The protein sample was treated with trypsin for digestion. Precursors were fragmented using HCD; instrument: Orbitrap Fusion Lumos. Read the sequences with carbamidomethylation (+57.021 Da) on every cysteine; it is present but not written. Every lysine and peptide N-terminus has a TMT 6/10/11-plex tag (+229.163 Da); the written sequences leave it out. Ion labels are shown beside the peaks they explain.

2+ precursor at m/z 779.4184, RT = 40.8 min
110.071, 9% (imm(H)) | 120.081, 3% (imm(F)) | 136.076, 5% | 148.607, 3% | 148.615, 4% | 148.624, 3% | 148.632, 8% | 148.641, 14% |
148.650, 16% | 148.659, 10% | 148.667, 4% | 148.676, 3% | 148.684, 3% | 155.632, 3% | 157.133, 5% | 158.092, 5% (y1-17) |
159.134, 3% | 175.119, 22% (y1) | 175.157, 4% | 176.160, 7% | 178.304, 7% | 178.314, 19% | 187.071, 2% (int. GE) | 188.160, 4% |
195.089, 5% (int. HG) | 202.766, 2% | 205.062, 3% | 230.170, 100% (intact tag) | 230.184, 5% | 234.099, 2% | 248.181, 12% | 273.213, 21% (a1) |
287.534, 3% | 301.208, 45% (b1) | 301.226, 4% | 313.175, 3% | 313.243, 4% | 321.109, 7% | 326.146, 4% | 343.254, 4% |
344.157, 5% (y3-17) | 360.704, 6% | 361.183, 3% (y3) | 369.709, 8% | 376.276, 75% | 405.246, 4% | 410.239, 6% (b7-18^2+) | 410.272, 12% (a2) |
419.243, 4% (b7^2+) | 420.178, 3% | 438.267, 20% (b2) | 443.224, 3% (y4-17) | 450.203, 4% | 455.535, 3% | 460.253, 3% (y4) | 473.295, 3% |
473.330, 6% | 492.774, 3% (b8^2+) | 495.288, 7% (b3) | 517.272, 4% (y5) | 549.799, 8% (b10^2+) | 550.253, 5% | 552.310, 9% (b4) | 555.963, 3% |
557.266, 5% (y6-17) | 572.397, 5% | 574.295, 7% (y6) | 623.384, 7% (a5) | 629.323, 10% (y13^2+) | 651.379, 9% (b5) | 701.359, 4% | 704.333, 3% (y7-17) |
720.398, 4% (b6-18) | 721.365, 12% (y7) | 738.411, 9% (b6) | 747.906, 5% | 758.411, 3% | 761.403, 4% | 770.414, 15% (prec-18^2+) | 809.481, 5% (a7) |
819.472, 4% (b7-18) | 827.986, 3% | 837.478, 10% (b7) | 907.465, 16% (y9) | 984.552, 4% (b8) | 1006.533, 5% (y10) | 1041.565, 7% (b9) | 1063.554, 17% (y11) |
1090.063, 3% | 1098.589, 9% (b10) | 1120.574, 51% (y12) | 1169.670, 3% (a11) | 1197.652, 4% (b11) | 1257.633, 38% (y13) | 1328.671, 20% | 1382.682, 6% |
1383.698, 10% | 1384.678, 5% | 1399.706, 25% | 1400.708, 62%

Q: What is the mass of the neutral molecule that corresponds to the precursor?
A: Subtract 1.00728 from the m/z and multiply the result by 2: 1556.822 Da.

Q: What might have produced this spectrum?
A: AHGGVSVFGGVGER (99%)